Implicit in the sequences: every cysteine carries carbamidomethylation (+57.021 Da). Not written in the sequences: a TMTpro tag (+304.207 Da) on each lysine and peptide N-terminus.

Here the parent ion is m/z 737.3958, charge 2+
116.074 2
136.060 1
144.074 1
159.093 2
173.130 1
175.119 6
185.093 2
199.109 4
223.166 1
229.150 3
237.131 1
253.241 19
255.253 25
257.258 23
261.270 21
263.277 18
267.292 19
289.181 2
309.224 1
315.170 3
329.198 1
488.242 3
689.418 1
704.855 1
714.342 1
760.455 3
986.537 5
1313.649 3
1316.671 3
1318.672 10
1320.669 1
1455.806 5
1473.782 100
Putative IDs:
* PSSLAPEPESR, probability 0.80
Explained peaks: {"y1": 175.119, "y4": 488.242, "b4": 689.418, "y6": 714.342, "b5": 760.455, "b7": 986.537, "parent": 1473.782}

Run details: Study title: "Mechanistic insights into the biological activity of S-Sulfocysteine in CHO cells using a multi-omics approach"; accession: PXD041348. Taxonomy: Cricetulus griseus. Conditions of this sample: run type: fraction series; strain: CHO-K1 GS; material: cells; extract: tryptic peptides, high pH reversed-phase fraction; fraction: fraction 1. Proteins were cut into peptides with trypsin. Source instrument: timsTOF Pro.